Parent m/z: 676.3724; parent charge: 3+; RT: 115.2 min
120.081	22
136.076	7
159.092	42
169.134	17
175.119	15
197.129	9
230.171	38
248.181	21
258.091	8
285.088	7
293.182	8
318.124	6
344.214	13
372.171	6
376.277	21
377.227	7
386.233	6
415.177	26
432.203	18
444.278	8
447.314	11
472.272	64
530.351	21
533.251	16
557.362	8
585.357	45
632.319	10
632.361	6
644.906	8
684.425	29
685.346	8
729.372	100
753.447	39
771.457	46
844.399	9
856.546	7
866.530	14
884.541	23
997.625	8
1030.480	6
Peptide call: [+229.1629]-NQIVSLLWDPVTPC[+57.0215]R
Probability: 99%
Modifications: a TMT 6/10/11-plex tag on the N-terminus and carbamidomethylation on C14
Elemental formula: C88[13C]4H148N23[15N]O25S
Bonds covered: 13 of 14
Species: Mus musculus
Measured neutral mass: 2026.095 Da
Assigned peaks: 729.372: y6; 472.272: b2; 771.457: b5; 585.357: b3; 159.092: W immonium; 753.447: b5-H2O; 230.171: whole tag; 684.425: b4; 415.177: y3-NH3; 884.541: b6; 432.203: y3; 169.134: internal PV-CO; 533.251: y4; 175.119: y1; 866.530: b6-H2O; 344.214: b1; 632.319: y5; 197.129: internal PV; 844.399: y7; 557.362: a3; 997.625: b7; 444.278: a2; 258.091: internal PC[+57.0215]; 856.546: a6; 318.124: y2-NH3; 1030.480: y8

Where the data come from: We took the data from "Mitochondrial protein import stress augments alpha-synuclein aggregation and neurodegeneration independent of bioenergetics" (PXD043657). The sample analysed here came from Mus musculus. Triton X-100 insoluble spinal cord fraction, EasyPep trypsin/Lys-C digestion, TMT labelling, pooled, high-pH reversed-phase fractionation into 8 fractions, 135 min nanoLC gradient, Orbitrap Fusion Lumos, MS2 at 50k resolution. Experimental condition: material: spinal cord, Triton X-100 insoluble fraction; extract: 0.5% Triton X-100 insoluble fraction. The peptides come from proteins digested with trypsin. The mass spectrometer was Orbitrap Fusion Lumos.